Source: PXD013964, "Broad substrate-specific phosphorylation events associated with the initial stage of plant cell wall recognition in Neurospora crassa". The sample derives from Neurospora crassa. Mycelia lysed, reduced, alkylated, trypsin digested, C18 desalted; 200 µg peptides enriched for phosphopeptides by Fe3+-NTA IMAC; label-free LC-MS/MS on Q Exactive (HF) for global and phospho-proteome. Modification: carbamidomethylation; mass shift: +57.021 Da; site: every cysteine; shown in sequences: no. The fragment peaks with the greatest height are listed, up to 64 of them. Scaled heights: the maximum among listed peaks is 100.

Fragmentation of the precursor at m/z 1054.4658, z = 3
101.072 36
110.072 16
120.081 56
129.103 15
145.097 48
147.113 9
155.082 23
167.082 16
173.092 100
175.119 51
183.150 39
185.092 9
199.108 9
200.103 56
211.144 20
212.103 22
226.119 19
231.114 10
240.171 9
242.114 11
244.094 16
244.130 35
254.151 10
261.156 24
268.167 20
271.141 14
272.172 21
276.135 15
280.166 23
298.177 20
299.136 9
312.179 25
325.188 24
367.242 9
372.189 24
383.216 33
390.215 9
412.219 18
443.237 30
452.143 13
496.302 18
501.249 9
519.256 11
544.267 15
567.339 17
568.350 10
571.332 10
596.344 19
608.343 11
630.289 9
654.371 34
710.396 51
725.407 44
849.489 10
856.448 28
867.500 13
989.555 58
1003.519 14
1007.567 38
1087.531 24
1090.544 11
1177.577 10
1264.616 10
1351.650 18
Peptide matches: unassigned